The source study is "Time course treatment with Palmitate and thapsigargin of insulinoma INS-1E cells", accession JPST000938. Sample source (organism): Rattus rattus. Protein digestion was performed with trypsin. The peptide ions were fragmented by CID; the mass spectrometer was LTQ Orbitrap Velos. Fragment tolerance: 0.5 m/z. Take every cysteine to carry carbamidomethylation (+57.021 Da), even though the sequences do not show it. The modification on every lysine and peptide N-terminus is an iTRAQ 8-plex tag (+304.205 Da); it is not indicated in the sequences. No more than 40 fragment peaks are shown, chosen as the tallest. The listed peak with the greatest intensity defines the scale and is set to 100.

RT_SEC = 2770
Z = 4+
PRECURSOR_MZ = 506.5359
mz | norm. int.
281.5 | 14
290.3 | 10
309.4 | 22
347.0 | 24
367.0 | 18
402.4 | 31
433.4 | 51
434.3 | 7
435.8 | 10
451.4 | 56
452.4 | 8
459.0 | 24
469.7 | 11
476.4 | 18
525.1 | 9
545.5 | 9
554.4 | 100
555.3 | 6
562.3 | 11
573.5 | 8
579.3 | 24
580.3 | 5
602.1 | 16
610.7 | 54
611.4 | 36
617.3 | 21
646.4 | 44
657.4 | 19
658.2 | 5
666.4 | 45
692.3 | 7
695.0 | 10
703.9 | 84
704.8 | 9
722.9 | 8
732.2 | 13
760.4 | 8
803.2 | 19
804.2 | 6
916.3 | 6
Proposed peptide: GAAIDALNDGELQK
Confidence: almost certain
Elemental formula: C73[13C]14H147N23[15N]2O29
Precursor mass error: -3.1 ppm
Share of listed intensity explained: 80%
Cleavages seen: 10 of 13
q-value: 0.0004
Neutral mass: 2022.114 Da
Residues whose order the peaks leave open: G1-A2, N8-D9, G10-E11
Assignments: 554.4 (y_7^2), 703.9 (y_10^2), 451.4 (y_1), 610.7 (y_8^2), 433.4 (b_2), 666.4 (b_11^2), 646.4 (y_9^2), 579.3 (y_2), 459.0 (b_7^2), 347.0 (y_3^2), 617.3 (b_4), 657.4 (b_11-18^2), 803.2 (b_6), 476.4 (a_3), 602.1 (b_10^2 or y_8-18^2), 732.2 (b_5), 562.3 (y_2-17), 290.3 (y_2^2), 695.0 (y_10-18^2), 573.5 (b_9^2), 452.4 (y_1 iso1), 722.9 (b_12^2), 760.4 (y_11^2), 434.3 (b_2 iso1), 692.3 (y_3), 916.3 (b_7), 804.2 (b_6 iso1), 580.3 (y_2 iso1)